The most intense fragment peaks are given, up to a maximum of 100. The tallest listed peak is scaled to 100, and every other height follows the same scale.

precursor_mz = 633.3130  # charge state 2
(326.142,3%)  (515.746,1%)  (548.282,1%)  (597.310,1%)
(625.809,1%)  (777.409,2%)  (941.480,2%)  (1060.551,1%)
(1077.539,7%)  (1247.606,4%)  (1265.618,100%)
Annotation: 777.409 y_5, 1077.539 y_7 +HY, 326.142 b_3 +STH, 1265.618 precursor
Best hit: STHYK[hydroxyisobutyryl]ETWK
Estimated confidence: unlikely, 30%
Competing matches: STHYKETWK[hydroxyisobutyryl] (unlikely, 5%)

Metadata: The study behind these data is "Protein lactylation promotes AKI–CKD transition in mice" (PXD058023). This sample is of Mus musculus origin. Conditions of this sample: material: kidney. Proteolysis: trypsin. Acquired on timsTOF Pro. Note that fragments of known charge are reported as if singly charged.